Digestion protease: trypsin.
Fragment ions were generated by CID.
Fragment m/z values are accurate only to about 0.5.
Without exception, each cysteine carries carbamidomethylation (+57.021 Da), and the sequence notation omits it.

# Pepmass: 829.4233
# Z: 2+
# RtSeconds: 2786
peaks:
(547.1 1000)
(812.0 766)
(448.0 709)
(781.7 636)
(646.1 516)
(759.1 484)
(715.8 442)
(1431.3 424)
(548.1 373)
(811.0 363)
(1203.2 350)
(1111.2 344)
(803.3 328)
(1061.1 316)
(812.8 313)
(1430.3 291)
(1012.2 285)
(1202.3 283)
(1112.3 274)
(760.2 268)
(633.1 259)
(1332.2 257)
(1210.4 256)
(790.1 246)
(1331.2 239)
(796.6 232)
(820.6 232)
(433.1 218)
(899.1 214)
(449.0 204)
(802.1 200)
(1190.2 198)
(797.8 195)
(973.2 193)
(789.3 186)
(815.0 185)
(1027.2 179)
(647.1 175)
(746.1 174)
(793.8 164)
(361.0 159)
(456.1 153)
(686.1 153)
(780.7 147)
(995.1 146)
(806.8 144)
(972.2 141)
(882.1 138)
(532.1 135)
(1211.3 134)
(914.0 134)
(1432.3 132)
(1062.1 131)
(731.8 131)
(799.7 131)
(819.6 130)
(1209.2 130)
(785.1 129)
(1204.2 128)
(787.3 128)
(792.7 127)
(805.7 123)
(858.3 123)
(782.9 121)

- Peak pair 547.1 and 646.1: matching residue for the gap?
  The distance between the peaks is 99.0, which fits the residue mass of valine (V), 99.1.

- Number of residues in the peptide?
  Its length is 15 residues.

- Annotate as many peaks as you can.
  361.0 -> y3 +GER, 448.0 -> y4 +S, 547.1 -> y5 +V, 646.1 -> y6 +V, 759.1 -> y7 +L, 858.3 -> y8 +V, 972.2 -> y9 +N, 1202.3 -> y11 +DD, 1331.2 -> y12 +E, 1430.3 -> y13 +V, 715.8 -> y13++, 456.1 -> b4, 686.1 -> b6 +DD, 899.1 -> b8 +NV, 1012.2 -> b9 +L, 1111.2 -> b10 +V, 1210.4 -> b11 +V, 882.1 -> b8-NH3, 995.1 -> b9-NH3, 449.0 -> y4 iso1, 548.1 -> y5 iso1, 647.1 -> y6 iso1, 760.2 -> y7 iso1, 1112.3 -> b10 iso1, 1211.3 -> b11 iso1

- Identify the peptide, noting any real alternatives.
  VQVEDDNVLVVSGER - almost certain

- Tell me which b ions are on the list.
  b4, b6, b8, b9, b10 and b11.

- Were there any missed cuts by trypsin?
  No, none.

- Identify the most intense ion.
  The signal at m/z 547.1 corresponds to y5, namely the last 5 residues (VSGER), charge 1+.